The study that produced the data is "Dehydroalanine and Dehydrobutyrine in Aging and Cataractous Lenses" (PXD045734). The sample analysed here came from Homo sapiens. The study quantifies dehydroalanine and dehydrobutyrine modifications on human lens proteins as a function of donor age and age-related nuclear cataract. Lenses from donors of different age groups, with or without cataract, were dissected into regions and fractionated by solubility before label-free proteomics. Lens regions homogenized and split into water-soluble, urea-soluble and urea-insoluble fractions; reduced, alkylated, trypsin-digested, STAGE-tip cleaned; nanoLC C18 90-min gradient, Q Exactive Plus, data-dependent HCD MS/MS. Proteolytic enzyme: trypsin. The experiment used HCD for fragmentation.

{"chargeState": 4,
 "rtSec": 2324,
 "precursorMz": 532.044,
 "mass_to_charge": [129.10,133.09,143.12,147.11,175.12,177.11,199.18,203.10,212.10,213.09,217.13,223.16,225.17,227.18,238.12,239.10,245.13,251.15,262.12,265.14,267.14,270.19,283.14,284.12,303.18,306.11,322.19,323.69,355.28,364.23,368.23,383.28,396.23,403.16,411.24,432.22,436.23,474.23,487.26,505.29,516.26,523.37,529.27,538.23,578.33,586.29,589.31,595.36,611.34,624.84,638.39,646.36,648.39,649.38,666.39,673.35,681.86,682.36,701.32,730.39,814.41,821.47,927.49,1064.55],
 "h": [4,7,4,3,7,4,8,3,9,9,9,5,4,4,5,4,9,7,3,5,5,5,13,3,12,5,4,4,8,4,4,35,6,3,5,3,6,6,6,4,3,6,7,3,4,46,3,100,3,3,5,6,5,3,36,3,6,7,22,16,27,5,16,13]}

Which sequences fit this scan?
RLLPDAPNALHILDGPEQR (confident, 99%)

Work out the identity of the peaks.
- y1+, 175.12
- int(LL-CO), 199.18
- int(PN), 212.10
- int(PD), 213.09
- int(LH-CO), 223.16
- int(LL), 227.18
- int(LH), 251.15
- y4++, 265.14
- b2+, 270.19
- int(APN), 283.14
- int(PDA), 284.12
- y2+, 303.18
- int(ALH), 322.19
- a3+, 355.28
- int(LHI), 364.23
- b3+, 383.28
- int(PNAL), 396.23
- y3+, 432.22
- int(NALH), 436.23
- y13+++, 487.26
- y4+, 529.27
- b5-NH3+, 578.33
- y5+, 586.29
- b5+, 595.36
- y11++, 624.84
- a6+, 638.39
- int(PNALHI), 646.36
- b6-H2O+, 648.39
- b6+, 666.39
- y12-NH3++, 673.35
- y12++, 681.86
- y12++ 13C, 682.36
- y6+, 701.32
- y13++, 730.39
- y7+, 814.41
- y8+, 927.49
- y9+, 1064.55